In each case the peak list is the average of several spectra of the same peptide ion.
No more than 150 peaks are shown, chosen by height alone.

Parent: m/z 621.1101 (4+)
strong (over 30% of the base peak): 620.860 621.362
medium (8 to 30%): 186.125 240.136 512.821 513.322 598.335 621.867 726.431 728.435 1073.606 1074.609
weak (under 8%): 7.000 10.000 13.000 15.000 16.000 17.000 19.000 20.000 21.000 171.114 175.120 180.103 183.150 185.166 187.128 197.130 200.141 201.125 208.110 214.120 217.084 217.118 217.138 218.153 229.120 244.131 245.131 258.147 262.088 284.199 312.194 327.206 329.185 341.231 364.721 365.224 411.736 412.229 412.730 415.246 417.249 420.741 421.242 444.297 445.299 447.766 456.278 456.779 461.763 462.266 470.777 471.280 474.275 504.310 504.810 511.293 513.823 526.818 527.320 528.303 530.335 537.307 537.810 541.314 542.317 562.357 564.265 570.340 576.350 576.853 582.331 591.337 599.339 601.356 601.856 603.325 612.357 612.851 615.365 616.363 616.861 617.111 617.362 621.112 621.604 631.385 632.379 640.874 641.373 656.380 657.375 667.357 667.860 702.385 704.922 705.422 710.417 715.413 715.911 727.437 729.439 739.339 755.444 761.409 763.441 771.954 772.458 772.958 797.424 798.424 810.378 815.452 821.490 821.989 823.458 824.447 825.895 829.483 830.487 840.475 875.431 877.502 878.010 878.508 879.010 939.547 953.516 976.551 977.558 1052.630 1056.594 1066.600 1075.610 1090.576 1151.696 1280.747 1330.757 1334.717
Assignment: RALEAGKNVLVEKPFTPTLAQAK, firm
PTMs: none | Order not shown by the fragments: R1-L3, E4-A5, A20-Q21, A22-K23
Assignments:
218.153 → y2 +AK
417.249 → y4 +AQ
530.335 → y5 +L
631.385 → y6 +T
728.435 → y7 +P
364.721 → y7 2+
829.483 → y8 +T
415.246 → y8 2+
976.551 → y9 +F
1073.606 → y10 +P
537.307 → y10 2+
601.356 → y11 2+ +K
1330.757 → y12 +E
715.413 → y13 2+ +V
771.954 → y14 2+ +L
821.490 → y15 2+ +V
878.508 → y16 2+ +N
341.231 → b3 +RAL
541.314 → b5 +EA
598.335 → b6 +G
726.431 → b7 +K
840.475 → b8 +N
420.741 → b8 2+
939.547 → b9 +V
1052.630 → b10 +L
526.818 → b10 2+
1151.696 → b11 +V
576.350 → b11 2+
1280.747 → b12 +E
640.874 → b12 2+
704.922 → b13 2+ +K
877.502 → b16 2+ +PFT
755.444 → b21 3+
200.141 → y2-H2O
201.125 → y2-NH3
329.185 → y3-NH3
528.303 → y10-H2O 2+
763.441 → y14-NH3 2+
411.736 → b8-H2O 2+
412.229 → b8-NH3 2+
461.763 → b9-NH3 2+
513.322 → a5
570.340 → a6
616.861 → prec-NH3 4+
621.112 → prec 4+
186.125 → internal-GK
214.120 → internal-NV
217.138 → internal-PF-CO
229.120 → internal-VE
240.136 → internal-EK-H2O
245.131 → internal-PF
258.147 → internal-EK
312.194 → internal-PTL
327.206 → internal-NVL
474.275 → internal-KPFT
511.293 → internal-PTLAQ
582.331 → internal-PTLAQA
657.375 → internal-PFTPTL
187.128 → internal-GK M+1
365.224 → y7 2+ M+1
412.730 → b8-NH3 2+ M+1
421.242 → b8 2+ M+1
462.266 → b9-NH3 2+ M+1
527.320 → b10 2+ M+1
537.810 → y10 2+ M+1
542.317 → b5 M+1
576.853 → b11 2+ M+1
599.339 → b6 M+1
601.856 → y11 2+ M+1
617.111 → prec-NH3 4+ M+1
617.362 → prec-NH3 4+ M+2
632.379 → y6 M+1
641.373 → b12 2+ M+1
705.422 → b13 2+ M+1
715.911 → y13 2+ M+1
727.437 → b7 M+1
729.439 → y7 M+1
772.458 → y14 2+ M+1
772.958 → y14 2+ M+2
821.989 → y15 2+ M+1
830.487 → y8 M+1
878.010 → b16 2+ M+1
879.010 → y16 2+ M+1
977.558 → y9 M+1
1074.609 → y10 M+1
1075.610 → y10 M+2

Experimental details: The sample comes from Escherichia coli. Precursors were fragmented using HCD.